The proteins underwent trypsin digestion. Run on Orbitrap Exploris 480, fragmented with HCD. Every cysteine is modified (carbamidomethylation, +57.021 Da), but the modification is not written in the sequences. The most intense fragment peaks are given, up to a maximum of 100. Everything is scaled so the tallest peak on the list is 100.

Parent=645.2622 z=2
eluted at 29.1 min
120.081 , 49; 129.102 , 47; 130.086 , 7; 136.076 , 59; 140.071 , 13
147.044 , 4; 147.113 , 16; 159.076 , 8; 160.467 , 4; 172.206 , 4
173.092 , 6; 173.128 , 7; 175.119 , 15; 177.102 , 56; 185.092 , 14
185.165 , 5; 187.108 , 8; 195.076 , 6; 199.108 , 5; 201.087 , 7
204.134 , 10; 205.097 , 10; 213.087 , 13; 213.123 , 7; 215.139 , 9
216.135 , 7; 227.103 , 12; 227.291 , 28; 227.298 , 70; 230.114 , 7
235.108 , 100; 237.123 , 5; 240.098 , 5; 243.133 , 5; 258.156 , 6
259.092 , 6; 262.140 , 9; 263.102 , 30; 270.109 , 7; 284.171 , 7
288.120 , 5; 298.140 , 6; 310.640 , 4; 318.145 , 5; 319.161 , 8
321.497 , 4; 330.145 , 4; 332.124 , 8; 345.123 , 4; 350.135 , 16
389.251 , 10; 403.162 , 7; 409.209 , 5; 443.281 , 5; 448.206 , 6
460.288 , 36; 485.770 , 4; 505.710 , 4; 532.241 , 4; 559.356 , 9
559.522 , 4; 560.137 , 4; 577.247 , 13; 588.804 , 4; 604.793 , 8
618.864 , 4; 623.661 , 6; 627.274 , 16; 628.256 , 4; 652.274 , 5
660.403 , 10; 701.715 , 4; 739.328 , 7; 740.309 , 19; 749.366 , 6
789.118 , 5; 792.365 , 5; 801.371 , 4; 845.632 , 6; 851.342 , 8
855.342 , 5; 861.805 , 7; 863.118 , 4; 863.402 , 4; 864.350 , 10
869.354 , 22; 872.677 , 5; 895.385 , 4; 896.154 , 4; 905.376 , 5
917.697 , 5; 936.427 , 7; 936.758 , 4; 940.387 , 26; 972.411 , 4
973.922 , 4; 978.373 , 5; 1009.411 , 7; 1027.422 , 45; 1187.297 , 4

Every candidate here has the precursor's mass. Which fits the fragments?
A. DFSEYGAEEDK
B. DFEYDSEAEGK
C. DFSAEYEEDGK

Option C: DFSAEYEEDGK. The number of matched b and y ions is 6 for A, 4 for B and 11 for C.

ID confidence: confident
Peak assignments: a2 (235.108), imm(Y) (136.076), imm(F) (120.081), y1-H2O (129.102), y9 (1027.422), b2 (263.102), y8 (940.387), y7 (869.354), y6 (740.309), y1 (147.113), b3 (350.135), y5 (577.247), y2 (204.134), b3-H2O (332.124), y2-NH3 (187.108), y3 (319.161), y7-H2O (851.342), y9-H2O (1009.411), y1-NH3 (130.086), internal-SAE-H2O (270.109), b4-H2O (403.162), y4 (448.206), internal-SAE (288.120)